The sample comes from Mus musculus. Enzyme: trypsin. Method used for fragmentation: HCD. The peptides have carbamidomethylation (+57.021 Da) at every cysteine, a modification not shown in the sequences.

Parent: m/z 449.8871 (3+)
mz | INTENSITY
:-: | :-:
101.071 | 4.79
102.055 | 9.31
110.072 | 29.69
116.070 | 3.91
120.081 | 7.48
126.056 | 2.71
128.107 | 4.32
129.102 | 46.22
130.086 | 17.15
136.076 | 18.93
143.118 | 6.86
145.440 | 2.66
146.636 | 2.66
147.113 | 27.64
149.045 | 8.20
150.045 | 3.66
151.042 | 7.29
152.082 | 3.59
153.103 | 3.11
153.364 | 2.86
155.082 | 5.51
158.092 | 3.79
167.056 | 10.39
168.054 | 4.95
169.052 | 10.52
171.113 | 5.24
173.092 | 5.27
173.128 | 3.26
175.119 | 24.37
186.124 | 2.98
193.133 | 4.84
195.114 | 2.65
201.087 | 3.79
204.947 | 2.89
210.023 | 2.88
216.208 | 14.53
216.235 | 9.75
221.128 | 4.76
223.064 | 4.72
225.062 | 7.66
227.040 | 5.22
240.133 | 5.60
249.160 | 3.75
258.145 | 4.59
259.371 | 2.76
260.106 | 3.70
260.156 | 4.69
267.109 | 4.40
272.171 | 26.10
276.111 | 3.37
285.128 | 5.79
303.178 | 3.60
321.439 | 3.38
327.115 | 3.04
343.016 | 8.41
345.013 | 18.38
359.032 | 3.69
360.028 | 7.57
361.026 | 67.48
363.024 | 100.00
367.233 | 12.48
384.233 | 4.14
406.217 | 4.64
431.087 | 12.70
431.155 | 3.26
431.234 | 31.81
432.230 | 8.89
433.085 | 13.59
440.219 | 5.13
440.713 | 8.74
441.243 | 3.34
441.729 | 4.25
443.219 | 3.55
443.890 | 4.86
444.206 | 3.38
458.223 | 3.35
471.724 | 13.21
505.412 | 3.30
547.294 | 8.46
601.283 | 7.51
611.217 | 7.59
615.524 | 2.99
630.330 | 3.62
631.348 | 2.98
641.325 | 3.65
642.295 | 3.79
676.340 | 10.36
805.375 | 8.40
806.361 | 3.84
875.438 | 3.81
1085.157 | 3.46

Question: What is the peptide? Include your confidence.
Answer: IRNYEEHMQK
Probability correct: 0.98
Lower-ranked matches: none close

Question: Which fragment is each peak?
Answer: immonium Q 101.07; immonium E 102.06; immonium H 110.07; y1-H2O+ 129.10; y1-NH3+ 130.09; immonium Y 136.08; y1+ 147.11; y2-NH3+ 258.15; b3+ 384.23; y3+ 406.22; parent-H2O+++ 443.89; parent-NH3+++ 444.21; b7++ 471.72; b4+ 547.29; b9++ 601.28; b5+ 676.34; b6+ 805.38

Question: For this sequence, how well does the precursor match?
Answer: Calculated m/z: 449.8873; error: -0.5 ppm.

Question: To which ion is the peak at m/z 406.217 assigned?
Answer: The ion y3+ gives the peak at m/z 406.217; it corresponds to the last 3 residues (MQK), charge 1+.